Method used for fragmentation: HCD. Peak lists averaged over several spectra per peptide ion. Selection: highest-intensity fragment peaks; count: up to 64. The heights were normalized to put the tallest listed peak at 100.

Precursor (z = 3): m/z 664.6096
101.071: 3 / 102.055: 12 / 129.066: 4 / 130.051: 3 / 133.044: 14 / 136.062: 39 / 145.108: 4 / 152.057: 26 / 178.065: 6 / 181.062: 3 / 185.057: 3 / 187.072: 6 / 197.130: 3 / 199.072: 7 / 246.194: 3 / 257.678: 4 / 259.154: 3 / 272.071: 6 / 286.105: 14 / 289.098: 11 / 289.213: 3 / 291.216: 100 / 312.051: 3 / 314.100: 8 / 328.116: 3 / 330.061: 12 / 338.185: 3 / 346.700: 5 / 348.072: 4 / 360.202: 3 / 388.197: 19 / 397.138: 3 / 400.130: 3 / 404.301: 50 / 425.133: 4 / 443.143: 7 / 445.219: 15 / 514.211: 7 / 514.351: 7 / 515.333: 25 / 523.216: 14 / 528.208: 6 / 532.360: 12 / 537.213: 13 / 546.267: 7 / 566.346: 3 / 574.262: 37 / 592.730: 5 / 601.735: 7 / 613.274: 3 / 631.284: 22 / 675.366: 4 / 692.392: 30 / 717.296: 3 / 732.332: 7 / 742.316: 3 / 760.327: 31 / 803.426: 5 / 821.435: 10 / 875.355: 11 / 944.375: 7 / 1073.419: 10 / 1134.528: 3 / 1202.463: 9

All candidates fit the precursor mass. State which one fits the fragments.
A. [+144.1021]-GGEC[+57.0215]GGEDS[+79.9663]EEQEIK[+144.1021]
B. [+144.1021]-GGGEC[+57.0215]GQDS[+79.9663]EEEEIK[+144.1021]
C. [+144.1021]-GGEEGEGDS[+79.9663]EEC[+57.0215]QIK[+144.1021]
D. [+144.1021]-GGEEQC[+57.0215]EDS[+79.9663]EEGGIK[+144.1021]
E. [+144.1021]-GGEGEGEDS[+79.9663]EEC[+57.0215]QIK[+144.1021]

Which one? E, [+144.1021]-GGEGEGEDS[+79.9663]EEC[+57.0215]QIK[+144.1021].

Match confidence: confident, 99%
Peak assignments:
mz,ion
291.216,y1
404.301,y2
574.262,b5
760.327,b7
692.392,y4
515.333,y3-NH3
631.284,b6
388.197,b3
445.219,b4
133.044,immonium C(cam)
102.055,immonium E
532.360,y3
875.355,b8
289.098,internal-C[+57.0215]Q
821.435,y5
1073.419,b10-H3PO4
1202.463,b11-H3PO4
944.375,b9-H3PO4
514.351,y3-H2O
546.267,a5
732.332,a7
187.072,internal-GE
346.700,y4++
803.426,y5-H2O
145.108,tag ion
675.366,y4-NH3
101.071,immonium Q
360.202,a3
742.316,b7-H2O
259.154,b2
338.185,y4-NH3++
1134.528,y8-H3PO4
613.274,b6-H2O